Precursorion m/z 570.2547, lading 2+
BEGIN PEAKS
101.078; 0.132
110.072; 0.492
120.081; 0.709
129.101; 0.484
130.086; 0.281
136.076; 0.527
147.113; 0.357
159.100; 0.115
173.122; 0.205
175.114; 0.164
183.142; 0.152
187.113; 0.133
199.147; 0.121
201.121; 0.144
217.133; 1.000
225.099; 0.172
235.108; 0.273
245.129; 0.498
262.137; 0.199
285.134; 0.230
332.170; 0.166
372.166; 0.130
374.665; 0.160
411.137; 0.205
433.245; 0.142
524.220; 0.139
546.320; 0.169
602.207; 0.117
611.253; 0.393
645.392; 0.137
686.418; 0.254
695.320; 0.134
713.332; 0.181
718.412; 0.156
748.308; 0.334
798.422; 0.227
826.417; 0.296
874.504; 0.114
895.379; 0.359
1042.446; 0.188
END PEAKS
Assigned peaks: 147.113: y1, 262.137: y2, 411.137: y3, 524.220: y4, 611.253: y5, 748.308: y6, 895.379: y7, 1042.446: y8, 245.129: b2, 129.101: y1-H2O, 130.086: y1-NH3, 217.133: a2, 225.099: int. HS, 285.134: int. FH, 372.166: int. FHS, 110.072: immonium H, 120.081: immonium F
Top candidate: PFFHSLC[Methylthio]DK
Confidence: very strong, 99%
Close rivals: -
Modified residues: methylthio (MMTS) blocking on C7
Elemental formula: C52H74N12O13S2
Monoisotopic mass: 1138.4940 Da
Mass error: +0.8 ppm
Species: Gallus gallus

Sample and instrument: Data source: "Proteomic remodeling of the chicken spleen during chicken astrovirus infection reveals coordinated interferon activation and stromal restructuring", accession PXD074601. The sample was taken from Gallus gallus. Recorded for this sample: strain: specific-pathogen-free White Leghorn; material: spleen; time: 4 days post-infection. Peptides were generated by digestion with trypsin. Which instrument? Q Exactive.